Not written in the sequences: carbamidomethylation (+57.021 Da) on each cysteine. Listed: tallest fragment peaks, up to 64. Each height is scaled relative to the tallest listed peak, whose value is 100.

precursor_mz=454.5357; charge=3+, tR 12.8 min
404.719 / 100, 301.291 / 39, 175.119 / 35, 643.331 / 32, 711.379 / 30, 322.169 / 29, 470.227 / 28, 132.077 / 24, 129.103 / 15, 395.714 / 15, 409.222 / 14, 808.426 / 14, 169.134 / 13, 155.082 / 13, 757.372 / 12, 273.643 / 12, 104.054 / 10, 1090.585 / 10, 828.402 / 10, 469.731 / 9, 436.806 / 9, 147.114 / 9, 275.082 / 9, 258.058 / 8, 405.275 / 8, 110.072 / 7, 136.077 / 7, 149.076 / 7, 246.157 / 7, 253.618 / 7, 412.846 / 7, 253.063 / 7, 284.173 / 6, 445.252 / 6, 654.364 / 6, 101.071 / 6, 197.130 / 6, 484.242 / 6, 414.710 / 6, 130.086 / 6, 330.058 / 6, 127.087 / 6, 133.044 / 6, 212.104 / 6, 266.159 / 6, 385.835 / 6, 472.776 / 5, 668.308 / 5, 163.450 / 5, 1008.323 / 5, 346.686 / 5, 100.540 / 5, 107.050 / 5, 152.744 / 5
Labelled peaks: 101.071 immonium Q, 104.054 immonium M, 110.072 immonium H, 133.044 immonium C(cam), 136.077 immonium Y, 175.119 y1, 246.157 y2, 258.058 b2-NH3, 273.643 y4^2, 275.082 b2, 322.169 y5^2, 409.222 y3, 414.710 y7^2, 470.227 y8-NH3^2, 643.331 y5, 757.372 y6, 828.402 y7
First choice: NCMQANPHYAR
Chance of being right: 99%
Other contenders: none
Modified residues: only the fixed ones | Formula: C55H84N20O17S2 | Calculated monoisotopic mass: 1360.5765 Da | Matched intensity: 35% | Bond coverage: 8 of 10 | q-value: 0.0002 | Source protein: Cysteine-rich secretory protein LCCL domain-containing 1 (CRISPLD1, Q9H336) | Position in protein: 421-431 | Precursor neutral mass: 1360.585 Da

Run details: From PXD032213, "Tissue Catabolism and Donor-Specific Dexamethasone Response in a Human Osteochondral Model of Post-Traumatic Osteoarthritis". The material is from Homo sapiens. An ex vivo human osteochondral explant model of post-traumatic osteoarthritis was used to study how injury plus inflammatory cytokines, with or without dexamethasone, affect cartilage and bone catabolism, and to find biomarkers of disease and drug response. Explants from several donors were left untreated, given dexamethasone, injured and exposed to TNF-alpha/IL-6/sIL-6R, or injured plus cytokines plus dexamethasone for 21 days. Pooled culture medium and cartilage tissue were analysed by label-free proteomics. The sample: material: articular cartilage; clinical group: normal (Collins grade 0-1); treatment: no treatment; time: 21 days culture; medium: low-glucose phenol red-free DMEM. Protein digestion was performed with trypsin. Fragmentation: HCD; instrument: Q Exactive HF-X.